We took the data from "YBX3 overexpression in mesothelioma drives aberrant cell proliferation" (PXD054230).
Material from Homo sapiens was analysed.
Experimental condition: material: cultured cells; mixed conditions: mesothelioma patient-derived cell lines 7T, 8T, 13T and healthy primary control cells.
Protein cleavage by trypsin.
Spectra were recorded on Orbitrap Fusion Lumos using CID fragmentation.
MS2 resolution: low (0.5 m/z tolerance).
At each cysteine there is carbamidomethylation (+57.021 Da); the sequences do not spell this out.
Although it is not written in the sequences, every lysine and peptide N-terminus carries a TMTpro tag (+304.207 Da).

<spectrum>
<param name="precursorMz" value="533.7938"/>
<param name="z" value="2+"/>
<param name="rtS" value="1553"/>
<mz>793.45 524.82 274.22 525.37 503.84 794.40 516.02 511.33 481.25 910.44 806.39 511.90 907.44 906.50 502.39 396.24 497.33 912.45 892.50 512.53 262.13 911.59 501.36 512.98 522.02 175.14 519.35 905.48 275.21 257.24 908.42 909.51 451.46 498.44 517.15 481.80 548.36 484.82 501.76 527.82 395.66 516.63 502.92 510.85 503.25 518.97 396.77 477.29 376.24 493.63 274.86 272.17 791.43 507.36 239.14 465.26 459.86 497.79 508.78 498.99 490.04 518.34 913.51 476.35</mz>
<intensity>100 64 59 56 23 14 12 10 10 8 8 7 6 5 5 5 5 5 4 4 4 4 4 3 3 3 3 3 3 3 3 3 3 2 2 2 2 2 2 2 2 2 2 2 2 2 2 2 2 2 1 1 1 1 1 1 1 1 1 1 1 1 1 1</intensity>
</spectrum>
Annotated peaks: 175.14 y1+ +R, 274.22 y2+ +V, 793.45 b5+, 892.50 b6+ +V, 257.24 y2-NH3+, 524.82 precursor-H2O++, 794.40 b5+ isotope
Ranked matches:
1. ATNSDVR 85%
Chemical formula: C37[13C]7H76N12[15N]2O16; Matched intensity: 49%; Bond coverage: 2 of 6; Protein: Myosin light chain kinase, smooth muscle (MYLK, Q15746); Position in protein: 266-272; Measured neutral mass: 1065.573 Da